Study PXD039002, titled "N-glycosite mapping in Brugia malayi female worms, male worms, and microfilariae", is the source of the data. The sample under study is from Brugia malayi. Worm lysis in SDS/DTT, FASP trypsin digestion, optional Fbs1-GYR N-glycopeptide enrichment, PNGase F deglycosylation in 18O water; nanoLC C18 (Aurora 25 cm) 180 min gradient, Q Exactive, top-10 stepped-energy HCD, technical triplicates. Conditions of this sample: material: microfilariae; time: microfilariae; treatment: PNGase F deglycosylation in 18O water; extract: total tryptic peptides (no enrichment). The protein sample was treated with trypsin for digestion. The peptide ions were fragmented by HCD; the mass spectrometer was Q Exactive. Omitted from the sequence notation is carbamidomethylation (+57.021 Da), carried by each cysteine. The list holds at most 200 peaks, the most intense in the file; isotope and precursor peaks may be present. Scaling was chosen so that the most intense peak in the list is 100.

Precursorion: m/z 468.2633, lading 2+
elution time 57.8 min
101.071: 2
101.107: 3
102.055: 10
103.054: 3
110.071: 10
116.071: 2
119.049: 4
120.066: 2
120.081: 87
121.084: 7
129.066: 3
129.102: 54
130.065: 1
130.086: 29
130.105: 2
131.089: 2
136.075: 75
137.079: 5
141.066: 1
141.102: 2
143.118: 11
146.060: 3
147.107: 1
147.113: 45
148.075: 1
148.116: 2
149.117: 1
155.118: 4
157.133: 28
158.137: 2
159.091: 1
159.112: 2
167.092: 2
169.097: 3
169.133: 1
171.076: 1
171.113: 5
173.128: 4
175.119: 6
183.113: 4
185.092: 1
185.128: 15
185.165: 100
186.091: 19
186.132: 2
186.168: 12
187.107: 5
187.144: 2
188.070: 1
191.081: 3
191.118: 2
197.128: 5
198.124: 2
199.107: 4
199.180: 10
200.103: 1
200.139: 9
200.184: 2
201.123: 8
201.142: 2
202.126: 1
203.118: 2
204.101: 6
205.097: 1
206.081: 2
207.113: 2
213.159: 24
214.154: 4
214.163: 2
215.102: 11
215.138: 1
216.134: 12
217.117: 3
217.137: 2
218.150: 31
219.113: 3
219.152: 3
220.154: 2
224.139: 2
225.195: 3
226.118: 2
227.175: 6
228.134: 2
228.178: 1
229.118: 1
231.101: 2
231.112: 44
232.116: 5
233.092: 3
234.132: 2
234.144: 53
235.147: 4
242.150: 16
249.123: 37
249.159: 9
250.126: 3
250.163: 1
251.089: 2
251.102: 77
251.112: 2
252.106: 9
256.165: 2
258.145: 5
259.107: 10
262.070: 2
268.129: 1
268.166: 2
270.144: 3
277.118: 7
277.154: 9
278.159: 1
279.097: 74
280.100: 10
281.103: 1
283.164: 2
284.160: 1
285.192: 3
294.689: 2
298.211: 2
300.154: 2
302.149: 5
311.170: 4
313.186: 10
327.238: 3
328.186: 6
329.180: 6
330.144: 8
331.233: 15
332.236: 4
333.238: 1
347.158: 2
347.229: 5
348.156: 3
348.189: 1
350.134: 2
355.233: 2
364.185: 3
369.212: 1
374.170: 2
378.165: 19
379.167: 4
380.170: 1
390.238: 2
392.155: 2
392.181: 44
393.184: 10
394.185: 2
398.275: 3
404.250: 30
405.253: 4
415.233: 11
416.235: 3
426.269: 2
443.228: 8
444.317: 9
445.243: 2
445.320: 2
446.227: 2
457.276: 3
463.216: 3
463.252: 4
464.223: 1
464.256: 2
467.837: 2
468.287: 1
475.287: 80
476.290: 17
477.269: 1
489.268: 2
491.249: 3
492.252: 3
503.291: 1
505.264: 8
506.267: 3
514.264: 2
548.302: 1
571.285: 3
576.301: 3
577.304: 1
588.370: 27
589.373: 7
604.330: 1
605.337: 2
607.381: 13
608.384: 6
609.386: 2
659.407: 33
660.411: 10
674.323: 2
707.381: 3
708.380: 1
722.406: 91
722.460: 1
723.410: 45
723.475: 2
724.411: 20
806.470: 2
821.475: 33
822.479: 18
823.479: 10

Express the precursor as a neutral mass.
Mass (neutral) 934.512 Da, computed as (m/z − 1.00728) × 2.

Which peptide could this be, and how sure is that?
EFAIAGISK
Match probability: 99%

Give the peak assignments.
* 120.081 = imm(F)
* 475.287 = y5
* 129.102 = y1-H2O
* 234.144 = y2
* 147.113 = y1
* 249.123 = a2
* 659.407 = y7
* 404.250 = y4
* 130.086 = y1-NH3
* 588.370 = y6
* 476.290 = y5 iso1
* 242.150 = int. IAG
* 216.134 = y2-H2O
* 660.411 = y7 iso1
* 313.186 = int. AIAG
* 259.107 = b2-H2O
* 102.055 = a1
* 330.144 = b3-H2O
* 443.228 = b4-H2O
* 589.373 = y6 iso1
* 277.118 = b2
* 121.084 = imm(F) iso1
* 329.180 = int. AGIS
* 347.229 = y3
* 258.145 = int. GIS
* 235.147 = y2 iso1
* 405.253 = y4 iso1
* 457.276 = y5-H2O
* 101.107 = imm(K)
* 250.126 = a2 iso1
* 571.285 = b6-H2O
* 348.156 = b3
* 217.117 = y2-NH3
* 130.105 = y1-H2O iso1
* 514.264 = b5-H2O
* 148.116 = y1 iso1
* 294.689 = y6^2
* 256.165 = int. AIA
* 131.089 = y1-NH3 iso1
* 217.137 = y2-H2O iso1
* 806.470 = y8
* 355.233 = int. IAGI
Likely also present: IVDYLIAK, 2+, precursor 467.78. Ions: b2 213.159, y2 218.150, b3 328.186, y3 331.233, y4 444.317, b4 491.249, b5 604.330, y5 607.381, y6 722.406, y7 821.475